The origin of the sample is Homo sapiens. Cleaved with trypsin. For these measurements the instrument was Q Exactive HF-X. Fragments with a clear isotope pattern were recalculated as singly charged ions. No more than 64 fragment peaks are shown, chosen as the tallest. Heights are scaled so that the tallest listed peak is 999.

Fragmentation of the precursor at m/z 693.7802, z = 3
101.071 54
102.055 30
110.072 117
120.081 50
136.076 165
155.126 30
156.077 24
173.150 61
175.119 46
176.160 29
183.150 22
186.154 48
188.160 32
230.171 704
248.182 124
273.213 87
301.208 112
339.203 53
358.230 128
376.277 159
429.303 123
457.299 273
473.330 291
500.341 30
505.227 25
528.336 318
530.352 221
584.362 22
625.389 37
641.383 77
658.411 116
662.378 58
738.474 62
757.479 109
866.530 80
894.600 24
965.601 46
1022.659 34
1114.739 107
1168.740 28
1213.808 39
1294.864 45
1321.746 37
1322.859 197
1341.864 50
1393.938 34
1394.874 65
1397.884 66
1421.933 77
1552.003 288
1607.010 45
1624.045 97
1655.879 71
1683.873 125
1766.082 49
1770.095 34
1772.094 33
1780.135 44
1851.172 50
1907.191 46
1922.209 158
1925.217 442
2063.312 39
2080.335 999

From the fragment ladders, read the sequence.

The precursor at m/z 693.7802 with charge 3+ has a neutral mass of 2078.319 Da.

y fragments, read from the C-terminus, starting with one water and one proton (19.018):
y1 376.277: +357.259 = K(+229.16)
y2 473.330: +97.053 = P
y3 530.352: +57.022 = G
y4 658.411: +128.059 = Q
y5 757.479: +99.068 = V
y6 1114.739: +357.260 = K(+229.16)
y7 1213.808: +99.069 = V
y8 1341.864: +128.056 = Q
y10 1552.003: +210.139 = possibly L/I + P
Between the last y ion and the whole peptide (MH+): 527.32 = residues not identified by this step

Stepping through the b ions from the N-terminus, beginning from a proton (1.007):
b1 301.208: +300.201 = A with the terminal +229.16
b2 358.230: +57.022 = G
b3 457.299: +99.069 = V
b4 528.336: +71.037 = A
b5 625.389: +97.053 = P
b6 738.474: +113.085 = L/I
b7 866.530: +128.056 = Q
b8 965.601: +99.071 = V
b9 1322.859: +357.258 = K(+229.16)
b10 1421.933: +99.074 = V
b12 1607.010: +185.077 = possibly A + N, or G + Q
Spacing between the final b ion and MH+ minus water: 454.31 = possibly K(+229.16) + P

The spectrum matches [TMT6plex]-AGVAPLQVK[TMT6plex]VQGPK[TMT6plex], whose calculated mass is 2078.318 Da. The ladders do not distinguish L from I.

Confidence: high, 99%
Annotated peaks:
* 376.28 = y1 +K[TMT6plex]
* 473.33 = y2 +P
* 530.35 = y3 +G
* 658.41 = y4 +Q
* 757.48 = y5 +V
* 1114.74 = y6 +K[TMT6plex]
* 1213.81 = y7 +V
* 1341.86 = y8 +Q
* 1552.00 = y10 +PL
* 301.21 = b1 +[TMT6plex]-A
* 358.23 = b2 +G
* 457.30 = b3 +V
* 528.34 = b4 +A
* 625.39 = b5 +P
* 738.47 = b6 +L
* 866.53 = b7 +Q
* 965.60 = b8 +V
* 1322.86 = b9 +K[TMT6plex]
* 1421.93 = b10 +V
* 1607.01 = b12 +QG
* 641.38 = y4-NH3
* 273.21 = a1
* 429.30 = a3
* 500.34 = a4
* 1294.86 = a9
* 1393.94 = a10
* 339.20 = int PLQ
* 894.60 = int PLQVK[TMT6plex]V
* 101.07 = imm. Q
* 230.17 = whole tag